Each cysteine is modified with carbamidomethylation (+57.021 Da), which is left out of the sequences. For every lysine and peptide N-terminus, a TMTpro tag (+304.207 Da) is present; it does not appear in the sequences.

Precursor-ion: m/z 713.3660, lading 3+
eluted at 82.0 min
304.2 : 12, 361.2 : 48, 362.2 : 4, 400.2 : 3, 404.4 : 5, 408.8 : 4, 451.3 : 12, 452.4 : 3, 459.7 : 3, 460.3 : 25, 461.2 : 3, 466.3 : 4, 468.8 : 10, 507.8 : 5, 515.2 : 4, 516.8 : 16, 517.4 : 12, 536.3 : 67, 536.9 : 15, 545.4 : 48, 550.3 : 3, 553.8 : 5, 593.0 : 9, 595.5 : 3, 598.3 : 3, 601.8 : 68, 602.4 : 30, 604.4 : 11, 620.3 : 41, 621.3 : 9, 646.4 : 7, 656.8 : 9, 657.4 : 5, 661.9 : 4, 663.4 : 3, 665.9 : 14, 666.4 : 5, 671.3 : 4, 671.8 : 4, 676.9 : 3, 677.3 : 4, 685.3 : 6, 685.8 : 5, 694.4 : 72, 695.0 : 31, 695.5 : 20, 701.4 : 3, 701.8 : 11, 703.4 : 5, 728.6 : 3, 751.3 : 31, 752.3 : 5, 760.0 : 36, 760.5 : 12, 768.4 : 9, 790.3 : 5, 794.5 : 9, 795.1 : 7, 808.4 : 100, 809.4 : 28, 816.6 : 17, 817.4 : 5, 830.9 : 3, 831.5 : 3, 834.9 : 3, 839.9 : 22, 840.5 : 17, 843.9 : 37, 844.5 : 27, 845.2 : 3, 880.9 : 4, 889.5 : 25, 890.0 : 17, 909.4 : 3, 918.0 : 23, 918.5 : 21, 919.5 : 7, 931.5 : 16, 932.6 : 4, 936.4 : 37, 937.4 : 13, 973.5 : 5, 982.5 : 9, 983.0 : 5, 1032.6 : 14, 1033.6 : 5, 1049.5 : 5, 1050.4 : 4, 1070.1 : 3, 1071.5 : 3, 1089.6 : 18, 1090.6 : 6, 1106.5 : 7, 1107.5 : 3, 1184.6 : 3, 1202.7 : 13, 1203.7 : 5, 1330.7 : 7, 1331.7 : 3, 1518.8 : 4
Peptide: VIEGLDTGLQGMCVGER (high, 99%)
Molecular formula: C83[13C]7H153N23[15N]2O30S2; Calculated monoisotopic mass: 2137.0832 Da; Explained intensity: 70%; Cleavages seen: 16 of 16; Precursor neutral mass: 2137.076 Da
What each peak is:
m/z 304.2: y2
m/z 361.2: y3
m/z 362.2: y3 M+1
m/z 404.4: b1
m/z 460.3: y4
m/z 461.2: y4 M+1
m/z 468.8: y8^2+
m/z 517.4: b2
m/z 536.3: b8-H2O^2+
m/z 545.4: b8^2+
m/z 553.8: y10^2+
m/z 593.0: b9-H2O^2+
m/z 601.8: b9^2+
m/z 604.4: y11^2+
m/z 620.3: y5
m/z 621.3: y5 M+1
m/z 646.4: b3
m/z 656.8: b10-H2O^2+
m/z 661.9: y12^2+
m/z 665.9: b10^2+
m/z 694.4: b11^2+
m/z 703.4: b4
m/z 751.3: y6
m/z 752.3: y6 M+1
m/z 760.0: b12^2+
m/z 808.4: y7
m/z 809.4: y7 M+1
m/z 816.6: b5
m/z 817.4: b5 M+1
m/z 830.9: b13-H2O^2+
m/z 839.9: b13^2+
m/z 889.5: b14^2+
m/z 918.0: b15^2+
m/z 931.5: b6
m/z 932.6: b6 M+1
m/z 936.4: y8
m/z 937.4: y8 M+1
m/z 973.5: b16-H2O^2+
m/z 982.5: b16^2+
m/z 1032.6: b7
m/z 1033.6: b7 M+1
m/z 1049.5: y9
m/z 1050.4: y9 M+1
m/z 1089.6: b8
m/z 1090.6: b8 M+1
m/z 1106.5: y10
m/z 1107.5: y10 M+1
m/z 1202.7: b9
m/z 1203.7: b9 M+1
m/z 1330.7: b10
m/z 1331.7: b10 M+1
m/z 1518.8: b12

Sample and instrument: Source organism: Homo sapiens. Sample conditions: material: cultured cells; mixed conditions: mesothelioma patient-derived cell lines 7T, 8T, 13T and healthy primary control cells. For digestion, trypsin was used. Instrument used: Orbitrap Fusion Lumos. Fragmentation used: CID. Expect fragment mass errors of up to 0.5 m/z.